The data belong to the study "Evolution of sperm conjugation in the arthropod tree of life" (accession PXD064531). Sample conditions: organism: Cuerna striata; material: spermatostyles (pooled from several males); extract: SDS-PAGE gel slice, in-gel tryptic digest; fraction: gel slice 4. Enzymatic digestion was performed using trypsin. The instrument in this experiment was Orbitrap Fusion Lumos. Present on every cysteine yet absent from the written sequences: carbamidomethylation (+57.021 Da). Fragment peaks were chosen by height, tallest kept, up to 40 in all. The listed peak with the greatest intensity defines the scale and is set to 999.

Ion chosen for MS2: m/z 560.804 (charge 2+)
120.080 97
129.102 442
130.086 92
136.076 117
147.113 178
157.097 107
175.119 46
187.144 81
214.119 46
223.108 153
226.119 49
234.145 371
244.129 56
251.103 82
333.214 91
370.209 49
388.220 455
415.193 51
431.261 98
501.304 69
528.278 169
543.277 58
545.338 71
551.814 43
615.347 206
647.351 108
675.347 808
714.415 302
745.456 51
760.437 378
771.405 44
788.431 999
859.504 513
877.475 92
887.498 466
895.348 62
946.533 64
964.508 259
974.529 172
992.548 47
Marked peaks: {"129.102": "a2+", "130.086": "y1-NH3+", "136.076": "imm(Y)", "147.113": "y1+", "157.097": "b2+", "226.119": "b3-H2O+", "244.129": "b3+", "370.209": "y4-H2O+", "388.220": "y4+", "501.304": "y5+", "615.347": "y6+", "714.415": "y7+", "877.475": "y8+", "964.508": "y9+"}
Proposed peptide: GVSYVNLPSGK
Probability correct: 99%
PTMs: none; Chemical formula: C50H81N13O16; Theoretical neutral mass: 1119.5924 Da; Cleavages seen: 7 of 10; Measured neutral mass: 1119.593 Da; Order not fixed by the main ion series: G1-V2, P8-G10
Probably mixed in: REELFIVSK, charge 2, m/z 560.82; its peaks: y2+ 234.145, y3+ 333.214, b3+ 415.193, b4+ 528.278, b5+ 675.347, b6+ 788.431, b7+ 887.498, b8+ 974.529